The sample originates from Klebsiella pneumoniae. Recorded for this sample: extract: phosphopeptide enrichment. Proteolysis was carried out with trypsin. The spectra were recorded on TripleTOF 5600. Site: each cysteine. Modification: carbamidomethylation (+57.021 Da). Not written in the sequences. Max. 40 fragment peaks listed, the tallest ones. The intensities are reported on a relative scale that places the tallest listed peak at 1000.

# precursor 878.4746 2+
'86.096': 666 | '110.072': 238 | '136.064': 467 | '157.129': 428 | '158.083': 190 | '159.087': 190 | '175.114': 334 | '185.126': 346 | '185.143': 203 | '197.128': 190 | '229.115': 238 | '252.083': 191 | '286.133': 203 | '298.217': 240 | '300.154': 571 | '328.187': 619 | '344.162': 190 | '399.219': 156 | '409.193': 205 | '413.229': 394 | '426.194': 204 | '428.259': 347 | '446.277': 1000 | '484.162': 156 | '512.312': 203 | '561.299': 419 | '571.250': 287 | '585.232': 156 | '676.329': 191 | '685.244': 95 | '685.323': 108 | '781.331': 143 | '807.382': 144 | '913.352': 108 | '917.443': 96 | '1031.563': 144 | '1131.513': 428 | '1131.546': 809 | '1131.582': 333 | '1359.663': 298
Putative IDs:
#1 ALIVDIPVQMDDGTIR (0.45)
#2 ALIVDLPVQMDDGTIR (0.45)
Mass alone cannot separate the I and L versions.
Measured neutral mass: 1754.935 Da
Fragment assignments (first sequence):
446.277 → y4
1131.546 → y10
86.096 → Imm-L/I
328.187 → IVD internal
561.299 → y5
428.259 → y4-H2O
185.126 → b2
1359.663 → y12
298.217 → b3
512.312 → b5
676.329 → y6
807.382 → y7